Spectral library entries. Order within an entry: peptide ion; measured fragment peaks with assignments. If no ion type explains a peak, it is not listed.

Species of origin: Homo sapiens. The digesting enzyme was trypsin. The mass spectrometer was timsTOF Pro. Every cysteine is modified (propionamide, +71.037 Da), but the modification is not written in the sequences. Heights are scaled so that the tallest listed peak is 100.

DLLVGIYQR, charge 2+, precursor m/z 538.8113
201.125 (I=2)[a2] 229.121 (I=5)[b2] 292.131 (I=2)[internal-YQ] 314.206 (I=1)[a3] 342.202 (I=6)[b3]
449.215 (I=8)[y3-17] 462.235 (I=1)[internal-GIYQ] 466.241 (I=9)[y3] 579.327 (I=7)[y4] 619.324 (I=3)[y5-17]
636.347 (I=100)[y5] 735.415 (I=58)[y6] 848.498 (I=26)[y7]
How sure: confident, 99%